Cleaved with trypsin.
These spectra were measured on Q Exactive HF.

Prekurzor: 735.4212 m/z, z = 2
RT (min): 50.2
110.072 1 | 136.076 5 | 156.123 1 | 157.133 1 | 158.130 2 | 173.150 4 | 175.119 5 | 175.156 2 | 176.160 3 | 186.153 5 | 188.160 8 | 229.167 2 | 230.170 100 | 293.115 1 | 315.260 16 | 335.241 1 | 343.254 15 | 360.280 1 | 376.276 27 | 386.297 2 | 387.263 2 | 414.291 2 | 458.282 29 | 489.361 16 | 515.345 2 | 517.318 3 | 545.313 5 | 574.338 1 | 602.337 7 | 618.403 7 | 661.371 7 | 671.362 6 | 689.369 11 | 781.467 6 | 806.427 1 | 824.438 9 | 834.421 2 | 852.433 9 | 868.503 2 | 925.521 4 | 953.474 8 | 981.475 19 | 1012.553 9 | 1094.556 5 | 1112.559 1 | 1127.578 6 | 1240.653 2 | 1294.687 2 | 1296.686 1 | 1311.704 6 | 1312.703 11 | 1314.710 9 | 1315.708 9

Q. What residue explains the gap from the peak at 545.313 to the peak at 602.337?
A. The residue mass of glycine (G) is 57.021, which matches the gap of 57.024.

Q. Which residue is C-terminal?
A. Residue: lysine (K).

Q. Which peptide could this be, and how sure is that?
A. [TMT6plex]-LN[Deamidated]SGSYELK[TMT6plex] (high, 99%)

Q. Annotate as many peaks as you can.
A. {"136.076": "immonium Y", "230.170": "whole tag", "293.115": "internal YE", "315.260": "a(1)", "343.254": "b(1)", "376.276": "y(1)", "458.282": "b(2)", "489.361": "y(2)", "517.318": "a(3)", "545.313": "b(3)", "574.338": "a(4)", "602.337": "b(4)", "618.403": "y(3)", "661.371": "a(5)", "671.362": "b(5)-18", "689.369": "b(5)", "781.467": "y(4)", "824.438": "a(6)", "834.421": "b(6)-18", "852.433": "b(6)", "868.503": "y(5)", "925.521": "y(6)", "953.474": "a(7)", "981.475": "b(7)", "1012.553": "y(7)", "1094.556": "b(8)", "1127.578": "y(8)"}

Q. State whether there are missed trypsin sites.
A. Zero.

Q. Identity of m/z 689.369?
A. The m/z 689.369 peak is b(5), meaning the first 5 residues (LNSGS), charge 1+.

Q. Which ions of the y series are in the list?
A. y1, y2, y3, y4, y5, y6, y7 and y8.

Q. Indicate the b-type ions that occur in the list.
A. b1, b2, b3, b4, b5, b6, b7 and b8.